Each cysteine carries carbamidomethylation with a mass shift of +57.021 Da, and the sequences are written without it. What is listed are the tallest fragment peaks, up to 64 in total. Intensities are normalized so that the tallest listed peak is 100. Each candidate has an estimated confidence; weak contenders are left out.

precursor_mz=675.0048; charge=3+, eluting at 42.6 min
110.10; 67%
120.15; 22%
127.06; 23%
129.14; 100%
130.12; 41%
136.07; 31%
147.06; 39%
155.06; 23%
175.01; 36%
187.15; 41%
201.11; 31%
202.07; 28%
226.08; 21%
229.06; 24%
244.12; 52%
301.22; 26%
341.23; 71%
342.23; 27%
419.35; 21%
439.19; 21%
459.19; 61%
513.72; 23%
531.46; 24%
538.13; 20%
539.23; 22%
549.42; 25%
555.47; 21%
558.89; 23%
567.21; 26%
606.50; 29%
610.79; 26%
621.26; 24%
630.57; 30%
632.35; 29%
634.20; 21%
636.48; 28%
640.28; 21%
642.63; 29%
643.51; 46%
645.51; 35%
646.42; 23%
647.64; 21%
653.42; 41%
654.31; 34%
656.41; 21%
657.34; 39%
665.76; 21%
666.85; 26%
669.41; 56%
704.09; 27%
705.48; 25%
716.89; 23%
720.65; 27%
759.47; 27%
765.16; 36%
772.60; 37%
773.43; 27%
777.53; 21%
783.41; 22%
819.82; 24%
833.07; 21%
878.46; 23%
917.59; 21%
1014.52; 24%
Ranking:
  EDHGQESLLAGLHGTHPPK	99%
Modifications: none; Calculated mass: 2021.9919 Da; Precursor mass error: +0.3 ppm; Matched intensity: 30%; Bond coverage: 8 of 18; Neutral mass: 2021.993 Da; Order not shown by the fragments: E1-G4, E6-S7, A10-H13, G14-H16
Ion assignments: immonium H 110.10 | y1-H2O 129.14 | y1 147.06 | y2-H2O 226.08 | y2 244.12 | y3 341.23 | b4 439.19 | a5 539.23 | b5 567.21 | y12^2 621.26 | y6 636.48 | prec-H2O^3 669.41 | b7 783.41 | b16-H2O^2 833.07 | y10 1014.52

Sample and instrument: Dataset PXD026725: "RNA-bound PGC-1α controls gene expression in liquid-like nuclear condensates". The sample material stems from Mus musculus. Peptides were produced with trypsin as the protease. Low-resolution MS/MS; allow 0.5 m/z on fragment masses.